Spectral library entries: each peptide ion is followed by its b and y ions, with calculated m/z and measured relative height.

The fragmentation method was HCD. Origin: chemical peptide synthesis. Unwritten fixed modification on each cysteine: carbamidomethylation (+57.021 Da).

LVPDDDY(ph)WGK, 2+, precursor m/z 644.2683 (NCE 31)
```
147.11 [12] [y1]
204.13 [6] [y2]
213.16 [13] [b2]
390.21 [4] [y3]
432.15 [11] [y6^2]
538.19 [100] [y8^2]
633.24 [7] [y4]
748.27 [5] [y5]
863.30 [13] [y6]
978.32 [19] [y7]
1075.38 [30] [y8]
```

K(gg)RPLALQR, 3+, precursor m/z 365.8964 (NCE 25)
```
175.12 [12] [y1]
208.63 [22] [y3^2]
244.15 [9] [y4^2]
303.18 [66] [y2]
305.20 [3] [b4^2]
340.71 [3] [b5^2]
349.22 [13] [y6^2]
399.25 [4] [b2]
416.26 [100] [y3]
427.27 [12] [y7^2]
487.30 [88] [y4]
496.30 [5] [b3]
600.38 [9] [y5]
609.38 [4] [b4]
680.42 [7] [b5]
697.44 [18] [y6]
```

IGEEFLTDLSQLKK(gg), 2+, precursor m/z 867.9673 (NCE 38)
```
171.11 [31] [b2]
261.16 [62] [y1]
300.16 [35] [b3]
389.25 [100] [y2]
429.20 [25] [b4]
502.33 [50] [y3]
576.27 [15] [b5]
689.35 [2] [b6]
717.43 [37] [y5]
830.51 [26] [y6]
905.43 [4] [b8]
945.54 [25] [y7]
1046.58 [52] [y8]
1159.67 [26] [y9]
1306.74 [13] [y10]
1435.78 [3] [y11]
```

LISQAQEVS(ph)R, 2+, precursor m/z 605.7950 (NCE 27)
```
175.12 [4] [y1]
227.18 [63] [b2]
314.21 [10] [b3]
342.12 [7] [y2]
441.19 [2] [y3]
442.27 [5] [b4]
449.19 [1] [y7^2]
492.71 [16] [y8^2]
513.30 [8] [b5]
549.25 [4] [y9^2]
570.23 [6] [y4]
641.36 [3] [b6]
698.29 [4] [y5]
769.32 [35] [y6]
897.38 [4] [y7]
984.41 [100] [y8]
1097.50 [3] [y9]
```

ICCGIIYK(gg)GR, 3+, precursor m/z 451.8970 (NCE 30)
```
175.12 [7] [y1]
232.14 [23] [y2]
274.12 [9] [b2]
319.17 [10] [y4^2]
375.72 [3] [y5^2]
434.15 [4] [b3]
474.28 [42] [y3]
491.17 [37] [b4]
604.26 [21] [b5]
620.80 [3] [y9^2]
637.34 [100] [y4]
717.34 [2] [b6]
750.43 [36] [y5]
863.51 [3] [y6]
920.53 [9] [y7]
```

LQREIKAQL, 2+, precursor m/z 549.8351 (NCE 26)
```
132.10 [2] [y1]
242.15 [21] [b2]
260.16 [20] [y2]
331.20 [14] [y3]
384.74 [3] [b6^2]
398.25 [4] [b3]
420.26 [13] [b7^2]
429.26 [9] [y7^2]
459.29 [13] [y4]
484.29 [76] [b8^2]
493.29 [100] [y8^2]
572.38 [6] [y5]
640.38 [40] [b5]
701.42 [3] [y6]
768.47 [61] [b6]
839.51 [49] [b7]
857.52 [6] [y7]
985.58 [2] [y8]
```

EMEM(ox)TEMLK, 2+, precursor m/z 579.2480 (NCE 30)
```
147.11 [100] [y1]
260.20 [49] [y2]
261.09 [19] [b2]
391.24 [44] [y3]
514.73 [6] [y8^2]
520.28 [41] [y4]
621.33 [92] [y5]
768.36 [59] [y6]
897.41 [83] [y7]
```